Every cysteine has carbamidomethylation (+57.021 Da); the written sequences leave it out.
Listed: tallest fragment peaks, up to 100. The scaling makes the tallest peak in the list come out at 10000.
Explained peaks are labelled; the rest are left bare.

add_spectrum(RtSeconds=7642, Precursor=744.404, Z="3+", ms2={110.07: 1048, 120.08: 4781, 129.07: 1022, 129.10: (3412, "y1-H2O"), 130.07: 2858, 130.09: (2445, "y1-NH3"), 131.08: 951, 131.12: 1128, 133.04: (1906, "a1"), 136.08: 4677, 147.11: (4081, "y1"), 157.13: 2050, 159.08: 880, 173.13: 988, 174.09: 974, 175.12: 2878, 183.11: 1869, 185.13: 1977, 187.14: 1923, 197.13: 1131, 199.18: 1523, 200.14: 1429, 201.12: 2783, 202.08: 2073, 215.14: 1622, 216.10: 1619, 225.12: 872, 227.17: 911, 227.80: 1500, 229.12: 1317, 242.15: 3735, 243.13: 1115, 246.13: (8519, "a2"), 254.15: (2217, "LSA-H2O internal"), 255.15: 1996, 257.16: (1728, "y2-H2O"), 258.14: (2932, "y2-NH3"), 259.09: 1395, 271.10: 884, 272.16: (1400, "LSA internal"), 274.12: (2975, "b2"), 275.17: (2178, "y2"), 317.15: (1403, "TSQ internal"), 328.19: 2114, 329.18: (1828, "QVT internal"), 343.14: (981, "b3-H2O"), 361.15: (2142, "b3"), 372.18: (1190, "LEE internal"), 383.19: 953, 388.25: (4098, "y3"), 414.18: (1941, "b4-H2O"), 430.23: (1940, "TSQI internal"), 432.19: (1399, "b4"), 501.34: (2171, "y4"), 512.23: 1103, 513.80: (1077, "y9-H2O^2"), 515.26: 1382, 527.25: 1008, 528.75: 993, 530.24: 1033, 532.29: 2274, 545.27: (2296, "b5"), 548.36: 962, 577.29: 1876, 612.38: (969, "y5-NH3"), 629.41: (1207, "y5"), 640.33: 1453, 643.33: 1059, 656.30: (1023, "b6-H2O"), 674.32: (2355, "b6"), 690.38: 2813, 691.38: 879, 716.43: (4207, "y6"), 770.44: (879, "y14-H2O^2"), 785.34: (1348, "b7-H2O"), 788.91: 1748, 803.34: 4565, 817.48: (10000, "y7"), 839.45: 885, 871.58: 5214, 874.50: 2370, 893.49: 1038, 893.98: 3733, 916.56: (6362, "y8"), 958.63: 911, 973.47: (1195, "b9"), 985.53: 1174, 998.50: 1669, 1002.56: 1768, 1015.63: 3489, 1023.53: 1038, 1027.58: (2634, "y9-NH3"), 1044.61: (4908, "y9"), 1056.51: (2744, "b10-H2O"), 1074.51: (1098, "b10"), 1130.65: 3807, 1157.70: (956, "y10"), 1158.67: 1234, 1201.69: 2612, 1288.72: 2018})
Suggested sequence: CLSALEELGTLQVTSQILQK
Posterior probability: 99%
PTMs: only the fixed ones
Formula: C96H167N25O33S
Bond coverage: 16 of 19
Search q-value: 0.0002
Protein: Hepatoma-derived growth factor-related protein 2 (Hdgfl2, Q3UMU9)
Protein positions: 492-511
Neutral mass: 2230.190 Da
Order not fixed by the main ion series: C1-L2, E7-G9

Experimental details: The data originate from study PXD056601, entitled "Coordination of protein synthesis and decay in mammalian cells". The sample comes from Mus musculus. Digested with trypsin. The mass spectrometer used was Orbitrap Exploris 480, with HCD as the fragmentation method.